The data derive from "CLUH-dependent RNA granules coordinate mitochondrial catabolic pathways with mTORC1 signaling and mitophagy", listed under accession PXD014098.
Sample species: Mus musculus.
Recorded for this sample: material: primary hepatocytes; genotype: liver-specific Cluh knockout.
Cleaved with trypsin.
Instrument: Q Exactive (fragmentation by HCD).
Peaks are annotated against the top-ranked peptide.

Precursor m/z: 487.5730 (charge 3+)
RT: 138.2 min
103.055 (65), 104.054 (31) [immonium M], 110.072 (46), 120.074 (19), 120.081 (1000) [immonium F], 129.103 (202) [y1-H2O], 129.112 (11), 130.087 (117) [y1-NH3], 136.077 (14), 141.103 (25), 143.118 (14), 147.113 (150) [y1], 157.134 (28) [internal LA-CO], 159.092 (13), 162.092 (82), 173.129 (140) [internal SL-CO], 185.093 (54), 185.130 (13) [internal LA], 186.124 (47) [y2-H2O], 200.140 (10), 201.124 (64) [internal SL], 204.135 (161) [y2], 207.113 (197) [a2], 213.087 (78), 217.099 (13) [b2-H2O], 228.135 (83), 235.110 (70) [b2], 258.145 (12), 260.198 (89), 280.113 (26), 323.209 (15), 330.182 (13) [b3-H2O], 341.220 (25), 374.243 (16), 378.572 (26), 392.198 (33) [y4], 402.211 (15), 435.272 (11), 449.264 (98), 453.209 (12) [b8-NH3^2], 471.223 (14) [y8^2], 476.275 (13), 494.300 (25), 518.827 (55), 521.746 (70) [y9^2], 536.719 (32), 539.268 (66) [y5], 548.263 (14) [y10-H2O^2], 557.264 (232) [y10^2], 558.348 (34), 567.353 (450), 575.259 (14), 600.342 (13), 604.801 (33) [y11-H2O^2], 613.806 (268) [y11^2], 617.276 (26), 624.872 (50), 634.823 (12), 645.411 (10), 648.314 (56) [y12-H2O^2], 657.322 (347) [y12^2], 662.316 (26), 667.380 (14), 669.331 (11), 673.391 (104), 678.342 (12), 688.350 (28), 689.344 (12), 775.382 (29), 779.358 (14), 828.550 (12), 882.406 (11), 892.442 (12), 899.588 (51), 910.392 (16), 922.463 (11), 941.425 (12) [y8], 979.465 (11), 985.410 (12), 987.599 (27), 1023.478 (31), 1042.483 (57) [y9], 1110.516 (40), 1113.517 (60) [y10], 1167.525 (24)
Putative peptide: FSLATMRDFGMGK
Certainty: 0.99
Mods: none | Elemental formula: C64H101N17O18S2 | Precursor mass error: +1.4 ppm | Matched intensity: 63% | Bonds covered: 9 of 12 | Measured neutral mass: 1459.697 Da